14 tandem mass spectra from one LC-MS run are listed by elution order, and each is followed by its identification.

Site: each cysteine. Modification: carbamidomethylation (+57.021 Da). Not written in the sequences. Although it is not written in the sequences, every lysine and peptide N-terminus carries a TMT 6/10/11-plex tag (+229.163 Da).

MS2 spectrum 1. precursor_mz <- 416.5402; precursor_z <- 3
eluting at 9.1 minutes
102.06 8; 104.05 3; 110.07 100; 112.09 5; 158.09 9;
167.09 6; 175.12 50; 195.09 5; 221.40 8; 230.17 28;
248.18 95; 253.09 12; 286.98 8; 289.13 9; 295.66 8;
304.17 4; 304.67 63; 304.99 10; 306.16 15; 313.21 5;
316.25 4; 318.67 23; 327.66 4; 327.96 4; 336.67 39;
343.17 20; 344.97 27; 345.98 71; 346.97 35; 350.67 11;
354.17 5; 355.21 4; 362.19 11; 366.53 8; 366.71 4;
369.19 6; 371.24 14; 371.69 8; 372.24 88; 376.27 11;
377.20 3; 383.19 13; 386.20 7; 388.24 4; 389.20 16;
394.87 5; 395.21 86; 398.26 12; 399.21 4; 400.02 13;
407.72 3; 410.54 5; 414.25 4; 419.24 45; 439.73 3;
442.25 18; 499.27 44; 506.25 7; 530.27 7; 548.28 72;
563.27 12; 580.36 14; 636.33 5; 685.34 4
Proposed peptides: {"M[Oxidation]EGHEIMR": "confident, 99%"}
PTMs: oxidation on M1; Calculated mass: 1246.6001 Da; Precursor neutral mass: 1246.599 Da
Peak annotations:
| m/z | ion |
|---|---|
| 102.06 | imm. E |
| 104.05 | imm. M |
| 110.07 | imm. H |
| 112.09 | imm. R-NH3 |
| 158.09 | y1-NH3 |
| 175.12 | y1 |
| 230.17 | tag ion |
| 289.13 | y2-NH3 |
| 306.16 | y2 |
| 343.17 | y5^2 |
| 350.67 | b4^2 |
| 371.69 | y6^2 |
| 377.20 | b1 |
| 395.21 | precursor-CH4SO^3 |
| 410.54 | precursor-H2O^3 |
| 419.24 | y3 |
| 442.25 | b2-CH4SO |
| 499.27 | b3-CH4SO |
| 506.25 | b2 |
| 530.27 | y4-H2O |
| 548.28 | y4 |
| 563.27 | b3 |
| 636.33 | b4-CH4SO |
| 685.34 | y5 |

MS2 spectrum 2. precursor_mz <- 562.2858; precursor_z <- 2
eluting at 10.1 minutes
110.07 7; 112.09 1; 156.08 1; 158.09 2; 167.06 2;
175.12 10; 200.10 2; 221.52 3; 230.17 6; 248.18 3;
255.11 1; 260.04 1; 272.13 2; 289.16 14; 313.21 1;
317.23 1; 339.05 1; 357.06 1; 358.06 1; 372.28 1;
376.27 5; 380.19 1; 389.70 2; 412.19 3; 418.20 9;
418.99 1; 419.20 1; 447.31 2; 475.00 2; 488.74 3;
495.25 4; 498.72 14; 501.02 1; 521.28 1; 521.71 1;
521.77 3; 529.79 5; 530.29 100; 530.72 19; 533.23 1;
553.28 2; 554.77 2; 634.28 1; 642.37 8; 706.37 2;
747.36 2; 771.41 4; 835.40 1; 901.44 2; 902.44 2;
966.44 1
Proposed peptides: {"M[Oxidation]LTDENR": "confident, 99%"}
PTMs: oxidation on M1; Calculated mass: 1122.5542 Da; Precursor neutral mass: 1122.557 Da
Peak annotations:
| m/z | ion |
|---|---|
| 112.09 | imm. R-NH3 |
| 158.09 | y1-NH3 |
| 175.12 | y1 |
| 230.17 | tag ion |
| 272.13 | y2-NH3 |
| 289.16 | y2 |
| 418.20 | y3 |
| 530.29 | precursor-CH4SO^2 |
| 533.23 | y4 |
| 553.28 | precursor-H2O^2 |
| 634.28 | y5 |
| 642.37 | b4-CH4SO |
| 706.37 | b4 |
| 747.36 | y6 |
| 771.41 | b5-CH4SO |
| 835.40 | b5 |

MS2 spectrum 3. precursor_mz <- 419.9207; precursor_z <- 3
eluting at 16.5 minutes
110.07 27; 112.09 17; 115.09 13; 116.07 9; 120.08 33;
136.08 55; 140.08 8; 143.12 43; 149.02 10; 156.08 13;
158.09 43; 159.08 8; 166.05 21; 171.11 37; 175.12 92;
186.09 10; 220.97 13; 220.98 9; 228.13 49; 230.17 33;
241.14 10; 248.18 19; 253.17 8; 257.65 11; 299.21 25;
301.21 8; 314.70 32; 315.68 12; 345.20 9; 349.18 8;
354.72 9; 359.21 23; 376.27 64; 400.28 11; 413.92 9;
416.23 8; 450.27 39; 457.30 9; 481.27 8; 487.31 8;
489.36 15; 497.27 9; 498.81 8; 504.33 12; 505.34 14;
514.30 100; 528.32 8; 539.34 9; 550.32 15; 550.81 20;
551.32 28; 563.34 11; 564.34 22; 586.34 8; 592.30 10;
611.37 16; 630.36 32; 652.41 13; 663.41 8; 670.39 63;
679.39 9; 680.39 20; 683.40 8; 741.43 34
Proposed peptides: {"EIRPLASSR": "fairly confident, 95%"}
PTMs: only the fixed ones; Calculated mass: 1256.7404 Da; Precursor neutral mass: 1256.740 Da
Peak annotations:
| m/z | ion |
|---|---|
| 112.09 | imm. R-NH3 |
| 158.09 | y1-NH3 |
| 175.12 | y1 |
| 230.17 | tag ion |
| 314.70 | b3^2 |
| 315.68 | y6^2 |
| 349.18 | y3 |
| 354.72 | b4-NH3^2 |
| 359.21 | b1 |
| 413.92 | precursor-H2O^3 |
| 450.27 | y8^2 |
| 498.81 | b7^2 |
| 611.37 | b3-NH3 |
| 630.36 | y6 |

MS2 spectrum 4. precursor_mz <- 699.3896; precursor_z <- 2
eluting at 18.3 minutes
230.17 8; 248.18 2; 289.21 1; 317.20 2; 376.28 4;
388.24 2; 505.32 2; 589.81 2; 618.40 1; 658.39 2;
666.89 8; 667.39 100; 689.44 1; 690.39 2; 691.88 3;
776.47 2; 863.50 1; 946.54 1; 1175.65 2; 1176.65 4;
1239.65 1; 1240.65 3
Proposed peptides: {"SAM[Oxidation]SSAIEK": "fairly confident, 90%"}
PTMs: oxidation on M3; Calculated mass: 1396.7638 Da; Precursor neutral mass: 1396.765 Da
Peak annotations:
| m/z | ion |
|---|---|
| 230.17 | tag ion |
| 289.21 | a1 |
| 317.20 | b1 |
| 376.28 | y1 |
| 388.24 | b2 |
| 505.32 | y2 |
| 618.40 | y3 |
| 667.39 | precursor-CH4SO^2 |
| 689.44 | y4 |
| 690.39 | precursor-H2O^2 |
| 776.47 | y5 |
| 863.50 | y6 |
| 946.54 | y7-CH4SO |

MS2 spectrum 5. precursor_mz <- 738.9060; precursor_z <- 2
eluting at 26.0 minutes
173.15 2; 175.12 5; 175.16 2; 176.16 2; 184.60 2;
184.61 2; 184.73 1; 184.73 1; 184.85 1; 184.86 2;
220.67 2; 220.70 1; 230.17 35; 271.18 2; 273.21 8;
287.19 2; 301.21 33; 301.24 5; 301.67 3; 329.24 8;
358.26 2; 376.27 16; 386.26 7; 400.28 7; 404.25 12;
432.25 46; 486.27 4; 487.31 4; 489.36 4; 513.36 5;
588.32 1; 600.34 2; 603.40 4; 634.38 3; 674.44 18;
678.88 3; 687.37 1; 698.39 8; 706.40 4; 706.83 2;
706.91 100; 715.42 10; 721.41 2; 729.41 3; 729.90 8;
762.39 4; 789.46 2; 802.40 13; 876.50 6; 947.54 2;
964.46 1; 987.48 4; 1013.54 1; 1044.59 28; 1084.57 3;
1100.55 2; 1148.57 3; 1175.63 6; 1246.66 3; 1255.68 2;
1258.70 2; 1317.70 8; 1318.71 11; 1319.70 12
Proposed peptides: {"VALSDGQAAM[Oxidation]IR": "fairly confident, 90%"}
PTMs: oxidation on M10; Calculated mass: 1475.7969 Da; Precursor neutral mass: 1475.797 Da
Peak annotations:
| m/z | ion |
|---|---|
| 175.12 | y1 |
| 230.17 | tag ion |
| 271.18 | y2-NH3 |
| 301.24 | a1 |
| 329.24 | b1 |
| 400.28 | b2 |
| 513.36 | b3 |
| 698.39 | y7-CH4SO |
| 706.91 | precursor-CH4SO^2 |
| 715.42 | b5 |
| 729.90 | precursor-H2O^2 |
| 762.39 | y7 |
| 964.46 | y9 |
| 1013.54 | y10-CH4SO |
| 1084.57 | y11-CH4SO |
| 1148.57 | y11 |

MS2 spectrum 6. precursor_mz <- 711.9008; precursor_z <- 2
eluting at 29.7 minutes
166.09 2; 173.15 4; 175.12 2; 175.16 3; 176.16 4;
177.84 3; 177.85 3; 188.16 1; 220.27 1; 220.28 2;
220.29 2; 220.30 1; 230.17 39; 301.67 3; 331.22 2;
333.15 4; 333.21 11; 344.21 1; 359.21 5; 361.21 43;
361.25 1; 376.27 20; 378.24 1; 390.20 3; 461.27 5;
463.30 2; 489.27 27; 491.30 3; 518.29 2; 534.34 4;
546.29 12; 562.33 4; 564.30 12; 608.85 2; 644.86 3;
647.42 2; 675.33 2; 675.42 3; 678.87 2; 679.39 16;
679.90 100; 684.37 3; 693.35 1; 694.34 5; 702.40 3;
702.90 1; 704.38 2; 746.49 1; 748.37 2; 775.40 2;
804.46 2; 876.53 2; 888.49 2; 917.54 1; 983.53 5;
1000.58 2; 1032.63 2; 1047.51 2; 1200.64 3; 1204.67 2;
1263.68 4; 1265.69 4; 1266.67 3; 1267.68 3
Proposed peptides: {"EM[Oxidation]LEIADK": "fairly confident, 90%"}
PTMs: oxidation on M2; Calculated mass: 1421.7842 Da; Precursor neutral mass: 1421.787 Da
Peak annotations:
| m/z | ion |
|---|---|
| 230.17 | tag ion |
| 331.22 | a1 |
| 359.21 | b1 |
| 376.27 | y1 |
| 491.30 | y2 |
| 562.33 | y3 |
| 675.42 | y4 |
| 679.90 | precursor-CH4SO^2 |
| 684.37 | b4-CH4SO |
| 748.37 | b4 |
| 804.46 | y5 |
| 917.54 | y6 |
| 1000.58 | y7-CH4SO |
| 1047.51 | b7 |
Likely interfering peptide: CGVEVIASK, charge 2, m/z 710.92; its peaks: y2 463.30, y3 534.34, b3 546.29, y4 647.42, b4 675.33, y5 746.49

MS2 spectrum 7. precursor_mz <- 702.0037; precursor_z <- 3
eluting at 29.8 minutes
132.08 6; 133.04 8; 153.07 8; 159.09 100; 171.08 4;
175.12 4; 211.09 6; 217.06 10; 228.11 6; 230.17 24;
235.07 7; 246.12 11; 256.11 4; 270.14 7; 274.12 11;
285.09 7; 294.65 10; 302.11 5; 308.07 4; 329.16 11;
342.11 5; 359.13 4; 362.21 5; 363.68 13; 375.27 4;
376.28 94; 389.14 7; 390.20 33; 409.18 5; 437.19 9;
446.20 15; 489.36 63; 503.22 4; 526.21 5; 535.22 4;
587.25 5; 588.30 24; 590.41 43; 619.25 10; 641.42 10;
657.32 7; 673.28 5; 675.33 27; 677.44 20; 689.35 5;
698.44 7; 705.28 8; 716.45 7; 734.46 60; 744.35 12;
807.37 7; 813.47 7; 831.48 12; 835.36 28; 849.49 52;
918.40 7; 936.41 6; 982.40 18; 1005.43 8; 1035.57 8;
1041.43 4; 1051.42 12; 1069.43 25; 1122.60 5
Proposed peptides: {"CPTSCM[Oxidation]SWDGSTLK": "confident, 99%"}
PTMs: oxidation on M6; Calculated mass: 2102.9841 Da; Precursor neutral mass: 2102.989 Da
Peak annotations:
| m/z | ion |
|---|---|
| 133.04 | imm. C(cam) |
| 159.09 | imm. W |
| 217.06 | internal M[Oxidation]S-H2O |
| 230.17 | tag ion |
| 235.07 | internal M[Oxidation]S |
| 246.12 | internal SW-CO |
| 256.11 | internal SW-H2O |
| 274.12 | internal SW |
| 302.11 | internal WD |
| 308.07 | internal CM[Oxidation] |
| 359.13 | internal WDG |
| 362.21 | a1 |
| 376.28 | y1 |
| 389.14 | internal SWD |
| 390.20 | b1 |
| 489.36 | y2 |
| 588.30 | b3 |
| 590.41 | y3 |
| 657.32 | b4-H2O |
| 675.33 | b4 |
| 677.44 | y4 |
| 716.45 | y5-H2O |
| 734.46 | y5 |
| 807.37 | a5 |
| 831.48 | y6-H2O |
| 835.36 | b5 |
| 849.49 | y6 |
| 918.40 | b6-CH4SO |
| 982.40 | b6 |
| 1005.43 | b7-CH4SO |
| 1035.57 | y7 |
| 1041.43 | a7 |
| 1051.42 | b7-H2O |
| 1069.43 | b7 |
| 1122.60 | y8 |

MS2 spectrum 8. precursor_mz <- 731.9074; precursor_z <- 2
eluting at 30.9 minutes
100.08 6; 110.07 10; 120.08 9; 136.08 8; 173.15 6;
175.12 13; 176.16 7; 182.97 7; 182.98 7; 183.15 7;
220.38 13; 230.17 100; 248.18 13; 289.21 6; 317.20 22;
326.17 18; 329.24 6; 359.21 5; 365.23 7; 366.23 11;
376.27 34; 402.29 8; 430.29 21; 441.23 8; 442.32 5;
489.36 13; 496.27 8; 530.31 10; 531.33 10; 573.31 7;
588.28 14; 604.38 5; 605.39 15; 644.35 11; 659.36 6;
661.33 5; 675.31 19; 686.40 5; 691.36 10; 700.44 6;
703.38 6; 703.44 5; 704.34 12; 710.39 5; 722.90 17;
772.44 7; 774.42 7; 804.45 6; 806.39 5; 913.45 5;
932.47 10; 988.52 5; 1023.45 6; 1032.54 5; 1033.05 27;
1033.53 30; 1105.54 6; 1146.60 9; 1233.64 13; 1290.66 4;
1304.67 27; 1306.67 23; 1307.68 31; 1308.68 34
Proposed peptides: {"HEIFEAMK": "fairly confident, 90%"}
PTMs: only the fixed ones; Calculated mass: 1461.8056 Da; Precursor neutral mass: 1461.800 Da
Peak annotations:
| m/z | ion |
|---|---|
| 110.07 | imm. H |
| 120.08 | imm. F |
| 230.17 | tag ion |
| 376.27 | y1 |
| 496.27 | b2 |
| 722.90 | precursor-H2O^2 |

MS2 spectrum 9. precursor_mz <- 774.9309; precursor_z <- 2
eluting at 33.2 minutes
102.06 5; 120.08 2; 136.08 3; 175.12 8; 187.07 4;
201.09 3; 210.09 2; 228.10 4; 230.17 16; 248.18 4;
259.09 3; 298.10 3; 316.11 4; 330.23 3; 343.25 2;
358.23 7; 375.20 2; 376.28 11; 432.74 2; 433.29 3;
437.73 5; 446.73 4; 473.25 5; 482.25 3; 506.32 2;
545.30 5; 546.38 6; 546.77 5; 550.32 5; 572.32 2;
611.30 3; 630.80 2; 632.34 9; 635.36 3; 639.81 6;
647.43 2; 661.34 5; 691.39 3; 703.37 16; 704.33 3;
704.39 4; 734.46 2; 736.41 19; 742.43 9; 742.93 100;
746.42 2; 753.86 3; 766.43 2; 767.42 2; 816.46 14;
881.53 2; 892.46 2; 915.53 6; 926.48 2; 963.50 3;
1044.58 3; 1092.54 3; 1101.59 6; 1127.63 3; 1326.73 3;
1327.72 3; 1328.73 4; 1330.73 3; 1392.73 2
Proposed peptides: {"QM[Oxidation]YFSTGLK": "fairly confident, 90%"}
PTMs: oxidation on M2; Calculated mass: 1547.8423 Da; Precursor neutral mass: 1547.847 Da
Peak annotations:
| m/z | ion |
|---|---|
| 120.08 | imm. F |
| 136.08 | imm. Y |
| 230.17 | tag ion |
| 330.23 | a1 |
| 358.23 | b1 |
| 376.28 | y1 |
| 546.38 | y3 |
| 647.43 | y4 |
| 734.46 | y5 |
| 742.93 | precursor-CH4SO^2 |
| 881.53 | y6 |
| 1044.58 | y7 |
| 1127.63 | y8-CH4SO |

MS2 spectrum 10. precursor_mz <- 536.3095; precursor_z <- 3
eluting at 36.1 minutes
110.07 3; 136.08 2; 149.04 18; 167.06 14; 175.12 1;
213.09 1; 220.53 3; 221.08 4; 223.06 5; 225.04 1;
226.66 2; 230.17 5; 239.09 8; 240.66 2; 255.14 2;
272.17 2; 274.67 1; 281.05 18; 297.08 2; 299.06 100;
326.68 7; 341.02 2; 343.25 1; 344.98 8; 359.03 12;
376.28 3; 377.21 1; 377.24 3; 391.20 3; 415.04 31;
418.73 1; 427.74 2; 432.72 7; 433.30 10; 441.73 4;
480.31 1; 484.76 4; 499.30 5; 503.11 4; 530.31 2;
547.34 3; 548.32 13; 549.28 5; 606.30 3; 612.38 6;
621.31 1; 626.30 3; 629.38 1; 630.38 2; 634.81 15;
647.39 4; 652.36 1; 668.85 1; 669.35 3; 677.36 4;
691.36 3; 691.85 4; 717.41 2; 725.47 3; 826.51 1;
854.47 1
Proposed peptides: {"LHGDETLLNLPR": "fairly confident, 90%"}
PTMs: only the fixed ones; Calculated mass: 1605.9041 Da; Precursor neutral mass: 1605.907 Da
Peak annotations:
| m/z | ion |
|---|---|
| 110.07 | imm. H |
| 175.12 | y1 |
| 230.17 | tag ion |
| 240.66 | b2^2 |
| 255.14 | y2-NH3 |
| 272.17 | y2 |
| 326.68 | b4^2 |
| 343.25 | b1 |
| 391.20 | b5^2 |
| 432.72 | b6-H2O^2 |
| 441.73 | b6^2 |
| 480.31 | b2 |
| 499.30 | y4 |
| 612.38 | y5 |
| 652.36 | b4 |
| 725.47 | y6 |
| 826.51 | y7 |

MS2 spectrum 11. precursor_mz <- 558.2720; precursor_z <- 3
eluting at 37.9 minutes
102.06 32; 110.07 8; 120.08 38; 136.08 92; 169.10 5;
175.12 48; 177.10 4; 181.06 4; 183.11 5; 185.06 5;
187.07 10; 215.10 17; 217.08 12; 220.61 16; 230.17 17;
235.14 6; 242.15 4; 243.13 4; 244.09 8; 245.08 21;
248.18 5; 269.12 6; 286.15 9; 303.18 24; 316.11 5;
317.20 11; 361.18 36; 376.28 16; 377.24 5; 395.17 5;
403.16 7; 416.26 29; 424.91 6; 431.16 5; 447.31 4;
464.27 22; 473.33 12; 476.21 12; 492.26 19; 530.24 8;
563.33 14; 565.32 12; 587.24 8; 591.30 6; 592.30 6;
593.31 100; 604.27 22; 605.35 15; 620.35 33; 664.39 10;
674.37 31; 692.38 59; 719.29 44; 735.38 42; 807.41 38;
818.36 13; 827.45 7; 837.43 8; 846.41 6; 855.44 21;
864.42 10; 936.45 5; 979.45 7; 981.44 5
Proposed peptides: {"FDLSYVDQDGER": "confident, 99%"}
PTMs: only the fixed ones; Calculated mass: 1671.7943 Da; Precursor neutral mass: 1671.794 Da
Peak annotations:
| m/z | ion |
|---|---|
| 102.06 | imm. E |
| 120.08 | imm. F |
| 136.08 | imm. Y |
| 175.12 | y1 |
| 187.07 | internal GE |
| 215.10 | internal VD |
| 230.17 | tag ion |
| 244.09 | internal DQ |
| 286.15 | y2-H2O |
| 361.18 | y3 |
| 377.24 | b1 |
| 464.27 | a2 |
| 476.21 | y4 |
| 492.26 | b2 |
| 587.24 | y5-NH3 |
| 604.27 | y5 |
| 605.35 | b3 |
| 664.39 | a4 |
| 674.37 | b4-H2O |
| 692.38 | b4 |
| 719.29 | y6 |
| 818.36 | y7 |
| 827.45 | a5 |
| 837.43 | b5-H2O |
| 855.44 | b5 |
Likely interfering peptide: SFEVDEDGFLQR, charge 3, m/z 557.61; its peaks: y2 303.18, y3 416.26, y4 563.33, b3 593.31, y5 620.35, y6 735.38, b5 807.41, y7 864.42, b6 936.45, y8 979.45

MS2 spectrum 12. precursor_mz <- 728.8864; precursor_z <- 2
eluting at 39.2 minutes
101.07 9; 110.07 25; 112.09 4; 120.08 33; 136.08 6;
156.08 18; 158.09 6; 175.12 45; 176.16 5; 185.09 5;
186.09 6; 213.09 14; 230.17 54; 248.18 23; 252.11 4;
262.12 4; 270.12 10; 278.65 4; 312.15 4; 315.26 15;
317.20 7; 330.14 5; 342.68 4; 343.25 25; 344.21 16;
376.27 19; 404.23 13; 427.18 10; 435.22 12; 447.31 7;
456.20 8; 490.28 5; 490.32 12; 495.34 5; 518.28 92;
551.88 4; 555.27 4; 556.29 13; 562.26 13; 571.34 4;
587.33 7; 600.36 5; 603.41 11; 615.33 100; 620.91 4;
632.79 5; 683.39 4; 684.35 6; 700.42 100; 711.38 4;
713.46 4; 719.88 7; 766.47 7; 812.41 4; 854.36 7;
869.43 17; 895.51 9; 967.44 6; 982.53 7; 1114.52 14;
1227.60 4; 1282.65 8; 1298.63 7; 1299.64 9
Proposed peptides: {"LFLYESQGDR": "confident, 99%"}
PTMs: only the fixed ones; Calculated mass: 1455.7561 Da; Precursor neutral mass: 1455.758 Da
Peak annotations:
| m/z | ion |
|---|---|
| 101.07 | imm. Q |
| 112.09 | imm. R-NH3 |
| 120.08 | imm. F |
| 136.08 | imm. Y |
| 158.09 | y1-NH3 |
| 175.12 | y1 |
| 230.17 | tag ion |
| 315.26 | a1 |
| 330.14 | y3-NH3 |
| 343.25 | b1 |
| 490.32 | b2 |
| 562.26 | y5 |
| 603.41 | b3 |
| 719.88 | precursor-H2O^2 |
| 766.47 | b4 |
| 854.36 | y7 |
| 895.51 | b5 |
| 967.44 | y8 |
| 1114.52 | y9 |
| 1282.65 | b9 |

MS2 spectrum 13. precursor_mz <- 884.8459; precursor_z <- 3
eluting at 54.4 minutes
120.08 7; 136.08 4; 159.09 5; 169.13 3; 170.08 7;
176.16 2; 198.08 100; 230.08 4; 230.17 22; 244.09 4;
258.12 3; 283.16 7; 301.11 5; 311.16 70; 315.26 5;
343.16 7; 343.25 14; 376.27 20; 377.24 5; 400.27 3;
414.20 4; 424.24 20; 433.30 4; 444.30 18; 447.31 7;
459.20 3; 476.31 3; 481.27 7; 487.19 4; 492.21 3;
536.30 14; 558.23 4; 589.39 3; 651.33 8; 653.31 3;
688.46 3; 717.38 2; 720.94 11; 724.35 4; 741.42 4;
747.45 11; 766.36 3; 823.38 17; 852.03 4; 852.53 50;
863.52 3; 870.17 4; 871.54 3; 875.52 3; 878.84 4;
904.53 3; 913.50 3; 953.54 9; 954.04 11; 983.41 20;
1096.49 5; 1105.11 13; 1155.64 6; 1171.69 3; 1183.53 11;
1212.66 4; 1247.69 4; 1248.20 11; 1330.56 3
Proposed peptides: {"LTPMGPGISELRPVLDNLSGK": "fairly confident, 90%"}
PTMs: only the fixed ones; Calculated mass: 2651.5086 Da; Precursor neutral mass: 2651.516 Da
Peak annotations:
| m/z | ion |
|---|---|
| 230.17 | tag ion |
| 315.26 | a1 |
| 343.16 | internal LDN |
| 343.25 | b1 |
| 376.27 | y1 |
| 433.30 | y2 |
| 444.30 | b2 |
| 720.94 | y11^2 |
| 741.42 | b12^2 |
| 747.45 | y5 |
| 878.84 | precursor-H2O^3 |
| 953.54 | b16^2 |
| 954.04 | y16-NH3^2 |
| 1105.11 | y19^2 |
| 1155.64 | y20^2 |
| 1171.69 | y9 |
| 1212.66 | b10 |
Likely interfering peptide: FVLVTDLGM[Oxidation]VAK, charge 2, m/z 884.03; its peaks: y2 447.31, b2 476.31, b3 589.39, b4 688.46, y6 863.52, b6 904.53

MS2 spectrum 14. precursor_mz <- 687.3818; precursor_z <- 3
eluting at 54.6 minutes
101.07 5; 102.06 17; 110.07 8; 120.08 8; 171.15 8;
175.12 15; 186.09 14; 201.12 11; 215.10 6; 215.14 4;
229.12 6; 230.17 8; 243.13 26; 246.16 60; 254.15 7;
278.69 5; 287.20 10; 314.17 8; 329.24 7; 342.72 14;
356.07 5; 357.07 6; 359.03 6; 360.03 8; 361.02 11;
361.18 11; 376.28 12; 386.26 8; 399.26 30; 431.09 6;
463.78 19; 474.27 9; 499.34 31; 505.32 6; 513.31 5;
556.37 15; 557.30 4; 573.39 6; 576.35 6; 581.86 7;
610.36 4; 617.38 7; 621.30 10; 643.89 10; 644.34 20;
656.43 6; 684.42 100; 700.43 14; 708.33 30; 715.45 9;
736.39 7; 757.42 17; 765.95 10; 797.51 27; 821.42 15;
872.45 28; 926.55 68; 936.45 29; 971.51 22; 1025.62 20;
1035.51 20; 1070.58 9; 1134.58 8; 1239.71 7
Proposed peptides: {"VGIGQLEVVDLSM[Oxidation]LDAR": "confident, 99%"}
PTMs: oxidation on M13; Calculated mass: 2059.1186 Da; Precursor neutral mass: 2059.124 Da
Peak annotations:
| m/z | ion |
|---|---|
| 101.07 | imm. Q |
| 102.06 | imm. E |
| 175.12 | y1 |
| 186.09 | internal GQ |
| 201.12 | internal LS |
| 215.10 | internal VD |
| 215.14 | internal LE-CO |
| 229.12 | internal EV |
| 230.17 | tag ion |
| 243.13 | internal LE |
| 246.16 | y2 |
| 314.17 | internal VVD |
| 329.24 | b1 |
| 361.18 | y3 |
| 386.26 | b2 |
| 474.27 | y4 |
| 499.34 | b3 |
| 556.37 | b4 |
| 557.30 | y5-CH4SO |
| 621.30 | y5 |
| 644.34 | y6-CH4SO |
| 656.43 | a5 |
| 684.42 | b5 |
| 708.33 | y6 |
| 757.42 | y7-CH4SO |
| 797.51 | b6 |
| 821.42 | y7 |
| 872.45 | y8-CH4SO |
| 926.55 | b7 |
| 936.45 | y8 |
| 971.51 | y9-CH4SO |
| 1025.62 | b8 |
| 1035.51 | y9 |
| 1070.58 | y10-CH4SO |
| 1134.58 | y10 |
| 1239.71 | b10 |

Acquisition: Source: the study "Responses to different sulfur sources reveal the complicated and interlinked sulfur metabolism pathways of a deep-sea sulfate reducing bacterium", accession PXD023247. Sample organism: Oceanidesulfovibrio marinus. Sample conditions: run type: fraction series; strain: CS1; material: cells. Digestion protease: trypsin. Spectra were recorded on Q Exactive Plus using HCD fragmentation.